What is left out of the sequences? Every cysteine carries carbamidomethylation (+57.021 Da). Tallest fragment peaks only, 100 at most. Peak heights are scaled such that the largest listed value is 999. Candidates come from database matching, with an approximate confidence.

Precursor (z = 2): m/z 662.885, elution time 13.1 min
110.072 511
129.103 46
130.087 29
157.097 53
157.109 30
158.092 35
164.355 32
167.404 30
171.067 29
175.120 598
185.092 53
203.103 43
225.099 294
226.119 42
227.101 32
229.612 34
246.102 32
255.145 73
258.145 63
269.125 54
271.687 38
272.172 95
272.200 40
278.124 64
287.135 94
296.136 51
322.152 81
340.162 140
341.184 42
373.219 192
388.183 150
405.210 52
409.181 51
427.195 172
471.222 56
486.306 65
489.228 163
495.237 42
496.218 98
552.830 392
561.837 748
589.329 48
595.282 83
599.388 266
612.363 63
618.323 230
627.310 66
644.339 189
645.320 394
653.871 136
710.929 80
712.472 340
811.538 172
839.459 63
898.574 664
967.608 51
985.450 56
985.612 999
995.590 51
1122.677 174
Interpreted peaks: 110.07 is imm. H | 157.11 is y1-H2O | 158.09 is y1-NH3 | 175.12 is y1 | 185.09 is b2-H2O | 203.10 is b2 | 225.10 is int. HS | 255.15 is y2-NH3 | 272.17 is y2 | 322.15 is b3-H2O | 340.16 is b3 | 373.22 is y3 | 409.18 is b4-H2O | 427.20 is b4 | 486.31 is y4 | 496.22 is b5-H2O | 552.83 is y10-H2O^2 | 561.84 is y10^2 | 595.28 is b6-H2O | 599.39 is y5 | 612.36 is y11^2 | 653.87 is p-H2O^2 | 712.47 is y6 | 811.54 is y7 | 839.46 is b8 | 898.57 is y8 | 967.61 is y9-H2O | 985.61 is y9 | 1122.68 is y10
Sequence: TTHSSVLIITPR [almost certain, 99%]
Mods: none; Molecular formula: C58H101N17O18; Monoisotopic mass: 1323.7510 Da; Neutral mass: 1323.755 Da; Order not shown by the fragments: none

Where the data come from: Sample organism: Homo sapiens. Proteolytic enzyme: trypsin. Precursor fragmentation: HCD.